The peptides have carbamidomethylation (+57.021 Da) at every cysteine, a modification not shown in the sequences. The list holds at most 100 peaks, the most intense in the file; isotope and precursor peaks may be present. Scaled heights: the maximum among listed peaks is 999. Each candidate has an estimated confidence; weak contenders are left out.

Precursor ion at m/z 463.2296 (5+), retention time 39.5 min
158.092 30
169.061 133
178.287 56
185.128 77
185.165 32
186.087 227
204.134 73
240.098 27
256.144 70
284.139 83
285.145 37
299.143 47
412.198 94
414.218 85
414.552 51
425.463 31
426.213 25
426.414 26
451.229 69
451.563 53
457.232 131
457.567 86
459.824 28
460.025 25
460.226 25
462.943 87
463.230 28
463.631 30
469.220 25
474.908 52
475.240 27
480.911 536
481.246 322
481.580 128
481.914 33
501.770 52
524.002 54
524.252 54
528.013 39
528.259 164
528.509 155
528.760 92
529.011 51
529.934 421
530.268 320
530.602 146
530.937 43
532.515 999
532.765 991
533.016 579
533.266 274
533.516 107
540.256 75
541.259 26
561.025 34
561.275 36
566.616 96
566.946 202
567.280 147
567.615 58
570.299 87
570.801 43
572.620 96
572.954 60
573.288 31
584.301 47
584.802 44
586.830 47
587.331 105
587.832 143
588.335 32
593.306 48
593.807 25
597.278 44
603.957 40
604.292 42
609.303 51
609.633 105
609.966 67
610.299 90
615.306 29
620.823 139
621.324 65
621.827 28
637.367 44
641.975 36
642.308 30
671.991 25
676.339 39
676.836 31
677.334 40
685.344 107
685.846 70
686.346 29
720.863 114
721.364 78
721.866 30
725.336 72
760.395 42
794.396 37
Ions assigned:
204.134,y2 +GK
760.395,y7
501.770,y9²⁺ +NK
570.299,y10²⁺ +H
620.823,y11²⁺ +T
414.218,y11³⁺
685.344,y12²⁺ +E
457.232,y12³⁺
720.863,y13²⁺ +A
480.911,y13³⁺
794.396,y14²⁺ +F
529.934,y14³⁺
572.620,y15³⁺ +Q
615.306,y16³⁺ +Q
677.334,y17³⁺ +W
426.213,y18⁵⁺ +P
186.087,b2 +AN
469.220,b4 +PW
597.278,b5 +Q
725.336,b6 +Q
676.339,y12-H2O²⁺
169.061,b2-NH3
158.092,a2
459.824,precursor-NH3⁵⁺
463.230,precursor⁵⁺
412.198,int(PWQ)
540.256,int(PWQQ)
414.552,y11³⁺ 13C
426.414,y18⁵⁺ 13C
457.567,y12³⁺ 13C
460.025,precursor-NH3⁵⁺ 13C
460.226,precursor-NH3⁵⁺ 13C2
481.246,y13³⁺ 13C
481.580,y13³⁺ 13C2
481.914,y13³⁺ 13C3
530.268,y14³⁺ 13C
530.602,y14³⁺ 13C2
530.937,y14³⁺ 13C3
541.259,int(PWQQ) 13C
570.801,y10²⁺ 13C
572.954,y15³⁺ 13C
573.288,y15³⁺ 13C2
621.324,y11²⁺ 13C
621.827,y11²⁺ 13C2
676.836,y12-H2O²⁺ 13C
685.846,y12²⁺ 13C
686.346,y12²⁺ 13C2
721.364,y13²⁺ 13C
721.866,y13²⁺ 13C2
ID: ANPWQQFAETHNKGDRVEGK
Match probability: 0.99
PTMs: none | Share of listed intensity explained: 43% | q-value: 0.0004

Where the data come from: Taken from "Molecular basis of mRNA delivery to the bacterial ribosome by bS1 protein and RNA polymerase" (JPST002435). The analysed material came from Escherichia coli. Sample conditions: fraction: peptide SEC fraction 11. The proteins had been digested by trypsin. Instrument = Orbitrap Fusion Lumos.